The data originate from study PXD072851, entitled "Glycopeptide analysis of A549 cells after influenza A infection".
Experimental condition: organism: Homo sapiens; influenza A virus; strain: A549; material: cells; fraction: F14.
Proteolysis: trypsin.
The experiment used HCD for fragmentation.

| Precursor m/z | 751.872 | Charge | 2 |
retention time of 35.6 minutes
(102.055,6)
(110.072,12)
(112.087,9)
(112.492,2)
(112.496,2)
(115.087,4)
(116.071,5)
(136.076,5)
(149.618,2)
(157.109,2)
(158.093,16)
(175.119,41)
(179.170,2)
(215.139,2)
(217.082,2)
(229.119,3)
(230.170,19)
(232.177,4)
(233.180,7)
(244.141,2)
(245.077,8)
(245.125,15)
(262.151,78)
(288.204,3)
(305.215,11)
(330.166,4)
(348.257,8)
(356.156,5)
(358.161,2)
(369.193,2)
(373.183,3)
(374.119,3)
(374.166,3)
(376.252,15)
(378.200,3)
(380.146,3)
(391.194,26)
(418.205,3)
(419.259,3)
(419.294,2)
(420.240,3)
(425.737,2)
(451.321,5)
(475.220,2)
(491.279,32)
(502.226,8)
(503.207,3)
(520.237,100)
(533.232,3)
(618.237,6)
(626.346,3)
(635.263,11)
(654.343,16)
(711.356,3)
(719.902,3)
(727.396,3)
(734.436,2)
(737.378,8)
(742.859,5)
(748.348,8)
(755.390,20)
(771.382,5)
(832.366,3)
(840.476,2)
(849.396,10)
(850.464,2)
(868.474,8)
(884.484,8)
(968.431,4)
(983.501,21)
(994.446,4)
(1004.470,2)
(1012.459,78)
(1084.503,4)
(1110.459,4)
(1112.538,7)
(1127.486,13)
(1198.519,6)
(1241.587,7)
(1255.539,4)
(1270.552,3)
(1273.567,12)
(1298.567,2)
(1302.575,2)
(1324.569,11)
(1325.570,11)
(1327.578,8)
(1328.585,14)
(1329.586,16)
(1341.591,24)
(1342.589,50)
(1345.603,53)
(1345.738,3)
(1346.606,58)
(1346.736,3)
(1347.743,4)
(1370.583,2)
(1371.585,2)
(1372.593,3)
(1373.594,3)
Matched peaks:
y1: 175.119
y2: 262.151
y3: 391.194
y4: 520.237
y5: 635.263
y6: 748.348
y7: 849.396
y8: 1012.459
y9: 1127.486
b1: 376.252
b2: 491.279
b3: 654.343
b4: 755.390
b5: 868.474
b6: 983.501
b7: 1112.538
b8: 1241.587
y1-H2O: 157.109
y1-NH3: 158.093
y2-H2O: 244.141
y2-NH3: 245.125
y3-H2O: 373.183
y3-NH3: 374.166
y4-H2O: 502.226
y4-NH3: 503.207
y5-NH3: 618.237
y7-NH3: 832.366
y8-H2O: 994.446
y9-NH3: 1110.459
b4-H2O: 737.378
b5-H2O: 850.464
a1: 348.257
a3: 626.346
a4: 727.396
a5: 840.476
p-H2O++: 742.859
TL internal: 215.139
ES internal: 217.082
LD internal: 229.119
DE internal: 245.077
TLD internal: 330.166
LDE internal: 358.161
DEE internal: 374.119
YTL internal: 378.200
DYT internal: 380.146
immonium E: 102.055
immonium R-NH3: 112.087
immonium Y: 136.076
intact tag: 305.215
Interpretation: [+304.2071]-ADYTLDEESR - 50%; else [+304.2071]-ADYTIDEESR - 50%
Leucine and isoleucine cannot be told apart here.
Precursor neutral mass: 1501.729 Da